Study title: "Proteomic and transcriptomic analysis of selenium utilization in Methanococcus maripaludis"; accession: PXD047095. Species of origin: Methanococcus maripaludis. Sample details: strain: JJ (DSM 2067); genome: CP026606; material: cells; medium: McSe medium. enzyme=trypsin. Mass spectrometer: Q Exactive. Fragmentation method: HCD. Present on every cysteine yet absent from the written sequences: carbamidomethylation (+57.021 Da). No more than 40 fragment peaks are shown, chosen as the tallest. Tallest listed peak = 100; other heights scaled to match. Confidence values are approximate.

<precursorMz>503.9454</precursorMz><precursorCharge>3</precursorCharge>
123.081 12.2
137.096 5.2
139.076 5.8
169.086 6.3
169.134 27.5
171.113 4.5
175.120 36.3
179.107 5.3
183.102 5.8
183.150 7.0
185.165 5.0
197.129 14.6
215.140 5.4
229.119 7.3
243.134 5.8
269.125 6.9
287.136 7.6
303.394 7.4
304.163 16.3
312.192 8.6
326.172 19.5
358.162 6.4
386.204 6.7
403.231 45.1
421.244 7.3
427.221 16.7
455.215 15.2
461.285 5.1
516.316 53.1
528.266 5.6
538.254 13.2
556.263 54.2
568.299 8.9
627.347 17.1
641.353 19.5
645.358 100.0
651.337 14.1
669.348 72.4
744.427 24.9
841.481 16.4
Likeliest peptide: TPIDEIPVEIVER
Match probability: 98%
Mods: none
Elemental formula: C67H112N16O23
Calculated monoisotopic mass: 1508.8086 Da
Error: +3.8 ppm
Matched intensity: 90%
Precursor neutral mass: 1508.814 Da
Order taken from the database: T1-I3
Fragment matches: int PV-CO at 169.134, a2 at 171.113, y1 at 175.120, int PV at 197.129, int EI-CO at 215.140, int ID at 229.119, int EI at 243.134, y2-NH3 at 287.136, y2 at 304.163, b3 at 312.192, int PID at 326.172, int IDE at 358.162, y3-NH3 at 386.204, y3 at 403.231, y7 2+ at 421.244, b4 at 427.221, int PIDE at 455.215, y4 at 516.316, a5 at 528.266, b5-H2O at 538.254, b5 at 556.263, int PIDEI at 568.299, y5-H2O at 627.347, a6 at 641.353, y5 at 645.358, b6-H2O at 651.337, b6 at 669.348, y6 at 744.427, y7 at 841.481